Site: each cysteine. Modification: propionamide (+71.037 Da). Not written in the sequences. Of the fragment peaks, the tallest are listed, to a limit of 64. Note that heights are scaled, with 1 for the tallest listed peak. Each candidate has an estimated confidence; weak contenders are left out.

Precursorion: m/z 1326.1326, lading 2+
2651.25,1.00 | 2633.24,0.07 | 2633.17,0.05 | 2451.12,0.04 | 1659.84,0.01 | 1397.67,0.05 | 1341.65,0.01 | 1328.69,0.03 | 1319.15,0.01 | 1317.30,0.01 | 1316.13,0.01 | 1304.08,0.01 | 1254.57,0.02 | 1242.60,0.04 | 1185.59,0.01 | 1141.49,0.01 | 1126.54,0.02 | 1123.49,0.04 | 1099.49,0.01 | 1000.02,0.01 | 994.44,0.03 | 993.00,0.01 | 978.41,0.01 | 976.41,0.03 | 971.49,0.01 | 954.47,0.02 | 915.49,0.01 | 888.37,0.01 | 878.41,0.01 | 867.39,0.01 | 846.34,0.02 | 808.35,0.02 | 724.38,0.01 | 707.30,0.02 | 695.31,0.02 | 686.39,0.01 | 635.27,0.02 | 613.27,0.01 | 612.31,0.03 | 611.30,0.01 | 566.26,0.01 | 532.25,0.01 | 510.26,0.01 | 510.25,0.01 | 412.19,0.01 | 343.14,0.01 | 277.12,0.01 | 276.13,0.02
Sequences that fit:
1) SINDYNTWFLGVDTATEITESFK (prob. 99%)
Molecular formula: C120H175N27O41 | Calculated monoisotopic mass: 2650.2439 Da | Error: +2.6 ppm | Share of listed intensity explained: 71% | Protein: Intermembrane lipid transfer protein VPS13C (VPS13C, Q709C8) | Taxon: Homo sapiens
Ions assigned:
ion	m/z
b4-H2O	412.19
y4	510.25
y5	611.30
b6	707.30
y6	724.38
b7	808.35
y8	954.47
b8-H2O	976.41
b8	994.44
b9-H2O	1123.49
y10	1126.54
b9	1141.49
b10	1254.57
y13	1397.67
y21	2451.12
parent	2651.25

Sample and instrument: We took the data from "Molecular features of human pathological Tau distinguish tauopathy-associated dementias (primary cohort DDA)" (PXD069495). Organism of origin: Homo sapiens. The proteins underwent trypsin digestion. Instrument for these spectra: timsTOF Pro.